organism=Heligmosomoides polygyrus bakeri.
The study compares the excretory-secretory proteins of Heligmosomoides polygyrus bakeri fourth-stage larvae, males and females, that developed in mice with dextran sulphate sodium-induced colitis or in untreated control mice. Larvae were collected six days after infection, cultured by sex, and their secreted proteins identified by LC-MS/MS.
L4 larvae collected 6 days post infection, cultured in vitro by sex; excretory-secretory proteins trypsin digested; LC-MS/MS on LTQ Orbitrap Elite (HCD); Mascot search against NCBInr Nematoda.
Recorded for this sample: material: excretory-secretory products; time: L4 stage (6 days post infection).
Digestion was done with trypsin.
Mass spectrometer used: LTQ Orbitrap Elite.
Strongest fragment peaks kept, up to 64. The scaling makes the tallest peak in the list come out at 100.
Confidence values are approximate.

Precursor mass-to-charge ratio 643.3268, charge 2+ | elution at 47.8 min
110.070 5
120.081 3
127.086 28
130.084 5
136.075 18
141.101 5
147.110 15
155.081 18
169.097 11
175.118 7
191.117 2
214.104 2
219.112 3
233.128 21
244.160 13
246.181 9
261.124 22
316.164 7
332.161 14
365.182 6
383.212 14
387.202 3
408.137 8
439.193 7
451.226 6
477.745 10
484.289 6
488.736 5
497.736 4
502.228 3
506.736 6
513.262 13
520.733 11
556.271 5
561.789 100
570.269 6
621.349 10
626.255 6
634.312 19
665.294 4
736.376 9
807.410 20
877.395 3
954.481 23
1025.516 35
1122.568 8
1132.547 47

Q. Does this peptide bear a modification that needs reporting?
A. No.

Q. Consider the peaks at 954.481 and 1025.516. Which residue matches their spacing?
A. The two peaks differ by 71.035; this matches alanine (A), residue mass 71.037.

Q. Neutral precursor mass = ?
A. A neutral mass of 1284.639 Da follows from (m/z − 1.00728) × 2.

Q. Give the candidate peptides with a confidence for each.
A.
1. YPAFADHTHVK [90%]

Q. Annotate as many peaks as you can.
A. 110.070 [imm. H], 120.081 [imm. F], 130.084 [y1-NH3], 136.075 [imm. Y], 141.101 [internal-PA-CO], 169.097 [internal-PA], 191.117 [internal-AF-CO], 219.112 [internal-AF], 233.128 [a2], 246.181 [y2], 261.124 [b2], 316.164 [internal-PAF], 332.161 [b3], 387.202 [internal-PAFA], 477.745 [y8^2], 484.289 [y4], 502.228 [internal-PAFAD], 513.262 [y9^2], 520.733 [b9^2], 561.789 [y10^2], 570.269 [b10^2], 621.349 [y5], 634.312 [prec-H2O^2], 665.294 [b6], 736.376 [y6], 807.410 [y7], 954.481 [y8], 1025.516 [y9], 1122.568 [y10]

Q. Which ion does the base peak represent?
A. The peak at m/z 561.789 is the ion y10^2, which here means the last 10 residues (PAFADHTHVK), charge 2+.

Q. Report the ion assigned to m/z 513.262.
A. m/z: 513.262 | Ion: y9^2 | Description: the last 9 residues (AFADHTHVK), charge 2+

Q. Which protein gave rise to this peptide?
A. Novel secreted protein 4 (nsp-4, G3C8V6), residues 130 to 140.

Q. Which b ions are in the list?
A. b2, b3, b6, b9 and b10.